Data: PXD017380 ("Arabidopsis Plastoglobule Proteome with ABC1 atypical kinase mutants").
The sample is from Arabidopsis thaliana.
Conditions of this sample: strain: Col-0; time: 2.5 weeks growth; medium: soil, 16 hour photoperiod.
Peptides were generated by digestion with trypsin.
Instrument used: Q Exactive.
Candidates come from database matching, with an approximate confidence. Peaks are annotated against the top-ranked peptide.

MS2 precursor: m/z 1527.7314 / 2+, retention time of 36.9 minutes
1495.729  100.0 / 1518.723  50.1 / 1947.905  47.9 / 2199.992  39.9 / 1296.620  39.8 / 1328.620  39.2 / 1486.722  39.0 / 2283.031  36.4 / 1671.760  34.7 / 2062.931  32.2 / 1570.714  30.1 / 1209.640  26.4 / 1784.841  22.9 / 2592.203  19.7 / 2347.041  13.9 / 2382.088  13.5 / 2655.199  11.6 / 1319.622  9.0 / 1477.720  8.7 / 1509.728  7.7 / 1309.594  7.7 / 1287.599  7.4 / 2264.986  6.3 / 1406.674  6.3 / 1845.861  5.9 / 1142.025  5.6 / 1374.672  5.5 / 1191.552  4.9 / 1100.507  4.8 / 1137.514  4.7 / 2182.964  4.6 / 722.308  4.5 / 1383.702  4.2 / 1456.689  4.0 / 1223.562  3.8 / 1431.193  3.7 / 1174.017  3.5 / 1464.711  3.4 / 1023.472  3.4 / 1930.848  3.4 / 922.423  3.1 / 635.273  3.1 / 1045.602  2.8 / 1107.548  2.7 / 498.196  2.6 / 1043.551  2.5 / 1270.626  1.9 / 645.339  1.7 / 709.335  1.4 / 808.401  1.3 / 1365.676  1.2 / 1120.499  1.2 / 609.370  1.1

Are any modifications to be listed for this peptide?
Yes. Mods: oxidation on M8 and carbamidomethylation on C26.

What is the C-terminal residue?
Arginine (R).

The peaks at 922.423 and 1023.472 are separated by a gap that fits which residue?
A gap of 101.049 fits threonine (T), residue mass 101.048.

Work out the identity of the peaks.
635.273 [y4], 722.308 [y5], 922.423 [y7], 1023.472 [y8], 1137.514 [y9], 1309.594 [y11], 1570.714 [y14], 1671.760 [y15], 1784.841 [y16], 1947.905 [y17], 2062.931 [y18], 2199.992 [y19], 1100.507 [y19²⁺], 2347.041 [y20], 1174.017 [y20²⁺], 1223.562 [y21²⁺], 1328.620 [y23²⁺], 1406.674 [y25²⁺], 609.370 [b6], 1107.548 [b10], 1270.626 [b11], 1383.702 [b12], 1120.499 [y9-NH3], 2182.964 [y19-NH3], 2283.031 [y20-CH4SO], 1142.025 [y20-CH4SO²⁺], 2382.088 [y21-CH4SO], 1191.552 [y21-CH4SO²⁺], 1296.620 [y23-CH4SO²⁺], 1319.622 [y23-H2O²⁺], 1374.672 [y25-CH4SO²⁺], 1043.551 [b10-CH4SO], 1495.729 [precursor-CH4SO²⁺], 1518.723 [precursor-H2O²⁺], 709.335 [int PIVM[Oxidation]HD]

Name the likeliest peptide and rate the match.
{"ELGVPIVM[Oxidation]HDYLTGGFTANTSLSHYC[Carbamidomethyl]R": "almost certain, 99%"}

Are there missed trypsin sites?
No, none.

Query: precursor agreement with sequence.
Since the calculated m/z is 1527.7260, the error works out to +3.5 ppm.

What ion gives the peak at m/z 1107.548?
m/z 1107.548: b10, the first 10 residues (ELGVPIVMHD), charge 1+.

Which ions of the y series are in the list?
y4, y5, y7, y8, y9, y11, y14, y15, y16, y17, y18, y19, y20, y21, y23 and y25.